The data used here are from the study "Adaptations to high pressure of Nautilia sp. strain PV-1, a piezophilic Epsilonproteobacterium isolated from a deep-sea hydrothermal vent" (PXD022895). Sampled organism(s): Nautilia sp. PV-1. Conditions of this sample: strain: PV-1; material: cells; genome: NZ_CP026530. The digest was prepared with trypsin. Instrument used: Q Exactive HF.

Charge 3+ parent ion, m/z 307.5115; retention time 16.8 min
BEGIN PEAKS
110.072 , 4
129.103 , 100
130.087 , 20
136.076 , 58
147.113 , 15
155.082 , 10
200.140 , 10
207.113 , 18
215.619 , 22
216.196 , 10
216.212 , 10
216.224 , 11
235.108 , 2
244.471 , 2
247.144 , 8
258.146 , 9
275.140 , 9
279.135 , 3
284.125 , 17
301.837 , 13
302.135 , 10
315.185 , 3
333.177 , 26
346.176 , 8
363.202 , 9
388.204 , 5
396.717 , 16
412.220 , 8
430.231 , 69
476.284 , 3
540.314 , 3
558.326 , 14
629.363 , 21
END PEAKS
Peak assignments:
129.103	y1-H2O
130.087	y1-NH3
136.076	immonium Y
147.113	y1
155.082	internal PG
200.140	internal AK
207.113	internal YA-CO
215.619	y4++
235.108	internal YA
258.146	y2-H2O
275.140	b2-NH3
284.125	internal PGE
301.837	precursor-NH3+++
315.185	y6++
333.177	y3
346.176	b3-NH3
363.202	b3
388.204	y7-NH3++
396.717	y7++
412.220	y4-H2O
430.231	y4
540.314	y5-H2O
558.326	y5
629.363	y6
Best candidate: KYAKPGEK [99%]
Calculated monoisotopic mass: 919.5127 Da; Precursor error: -0.0 ppm; Explained intensity: 89%; Bond coverage: 6 of 7; From protein: Periplasmic nitrate reductase (napA, B9L8L4); Location: 762-769; Measured neutral mass: 919.513 Da